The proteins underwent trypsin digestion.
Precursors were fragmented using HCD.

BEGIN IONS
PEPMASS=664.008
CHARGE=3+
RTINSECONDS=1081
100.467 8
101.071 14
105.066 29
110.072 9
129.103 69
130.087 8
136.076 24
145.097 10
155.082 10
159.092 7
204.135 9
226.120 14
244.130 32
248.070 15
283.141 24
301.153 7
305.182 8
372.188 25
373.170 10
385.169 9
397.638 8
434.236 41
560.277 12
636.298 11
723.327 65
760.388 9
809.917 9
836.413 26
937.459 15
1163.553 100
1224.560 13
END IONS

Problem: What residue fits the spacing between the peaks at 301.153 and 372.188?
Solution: The gap amounts to 71.035; the matching residue is alanine (A) at residue mass 71.037.

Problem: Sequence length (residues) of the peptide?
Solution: 19 residues in total.

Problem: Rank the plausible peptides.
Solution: ATQAVLDKPETLSSDASTR - high, 99%

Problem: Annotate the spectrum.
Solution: 434.24 -> y_4, 636.30 -> y_6, 723.33 -> y_7, 836.41 -> y_8, 937.46 -> y_9, 1163.55 -> y_11, 760.39 -> y_14++, 809.92 -> y_15++, 301.15 -> b_3, 372.19 -> b_4, 155.08 -> b_2-H2O, 283.14 -> b_3-H2O, 145.10 -> a_2, 244.13 -> DK internal, 101.07 -> Q immonium

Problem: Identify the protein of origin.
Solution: Very long-chain specific acyl-CoA dehydrogenase, mitochondrial (Acadvl, P50544), residues 45 to 63.

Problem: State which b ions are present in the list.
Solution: b3 and b4.

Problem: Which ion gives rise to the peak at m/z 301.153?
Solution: At m/z 301.153: b_3, corresponding to the first 3 residues (ATQ), charge 1+.